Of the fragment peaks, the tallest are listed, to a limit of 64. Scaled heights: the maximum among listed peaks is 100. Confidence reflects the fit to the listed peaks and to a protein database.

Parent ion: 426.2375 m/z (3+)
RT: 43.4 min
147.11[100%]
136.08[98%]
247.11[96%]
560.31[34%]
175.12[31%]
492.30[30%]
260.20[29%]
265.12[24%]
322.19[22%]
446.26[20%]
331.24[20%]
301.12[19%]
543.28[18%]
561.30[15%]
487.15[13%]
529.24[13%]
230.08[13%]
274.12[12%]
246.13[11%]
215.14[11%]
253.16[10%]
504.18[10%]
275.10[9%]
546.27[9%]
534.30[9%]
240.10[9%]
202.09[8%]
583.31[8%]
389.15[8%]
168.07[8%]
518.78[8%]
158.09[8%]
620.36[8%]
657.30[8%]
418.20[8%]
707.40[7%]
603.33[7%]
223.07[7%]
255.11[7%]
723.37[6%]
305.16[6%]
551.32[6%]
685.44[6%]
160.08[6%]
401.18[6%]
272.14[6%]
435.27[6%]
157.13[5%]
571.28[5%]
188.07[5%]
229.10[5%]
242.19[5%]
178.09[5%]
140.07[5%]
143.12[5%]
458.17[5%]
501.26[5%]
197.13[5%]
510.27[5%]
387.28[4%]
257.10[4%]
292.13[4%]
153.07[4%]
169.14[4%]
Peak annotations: [(175.12, "y1"), (387.28, "y3"), (685.44, "y6"), (158.09, "y1-NH3"), (543.28, "b10-NH3^2+"), (136.08, "imm Y")]
Putative peptide: HPGYHANIIVR
Conf.: 0.80
Neutral mass: 1275.691 Da

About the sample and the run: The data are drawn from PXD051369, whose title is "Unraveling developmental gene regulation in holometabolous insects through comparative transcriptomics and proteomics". The sample is from Bombyx mori. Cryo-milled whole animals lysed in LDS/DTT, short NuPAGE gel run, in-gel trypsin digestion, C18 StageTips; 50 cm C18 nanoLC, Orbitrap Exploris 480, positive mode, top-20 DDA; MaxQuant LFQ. Sample conditions: material: whole animal; time: egg, freshly laid (white); stage: egg. The enzyme used for digestion was trypsin. Recorded with HCD fragmentation (instrument: Orbitrap Exploris 480).